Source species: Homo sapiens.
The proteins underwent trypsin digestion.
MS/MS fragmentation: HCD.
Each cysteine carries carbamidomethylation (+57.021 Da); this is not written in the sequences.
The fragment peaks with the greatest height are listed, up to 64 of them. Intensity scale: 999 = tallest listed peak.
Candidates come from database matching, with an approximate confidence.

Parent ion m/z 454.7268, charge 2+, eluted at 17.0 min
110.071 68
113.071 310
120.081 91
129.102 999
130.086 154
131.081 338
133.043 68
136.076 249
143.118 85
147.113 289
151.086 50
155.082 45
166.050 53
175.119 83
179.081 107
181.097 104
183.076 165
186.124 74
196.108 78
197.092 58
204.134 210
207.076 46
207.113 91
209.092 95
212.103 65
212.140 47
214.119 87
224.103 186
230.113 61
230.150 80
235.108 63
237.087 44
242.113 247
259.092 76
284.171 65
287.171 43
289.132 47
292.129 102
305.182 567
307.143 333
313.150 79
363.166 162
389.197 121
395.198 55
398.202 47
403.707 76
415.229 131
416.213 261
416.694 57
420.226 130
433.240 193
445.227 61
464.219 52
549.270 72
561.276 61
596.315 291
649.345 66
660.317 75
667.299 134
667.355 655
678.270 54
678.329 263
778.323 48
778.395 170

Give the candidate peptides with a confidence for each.
(ac)-AQAYQTGK [very strong, 99%]

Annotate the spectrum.
* 129.102 = y1-H2O
* 130.086 = y1-NH3
* 136.076 = imm(Y)
* 147.113 = y1
* 186.124 = y2-H2O
* 204.134 = y2
* 214.119 = a2
* 224.103 = b2-H2O
* 242.113 = b2
* 287.171 = y3-H2O
* 305.182 = y3
* 313.150 = b3
* 363.166 = internal QAY
* 389.197 = y7-H2O^2+
* 398.202 = y7^2+
* 415.229 = y4-H2O
* 416.213 = y4-NH3
* 433.240 = y4

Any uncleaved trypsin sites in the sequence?
No.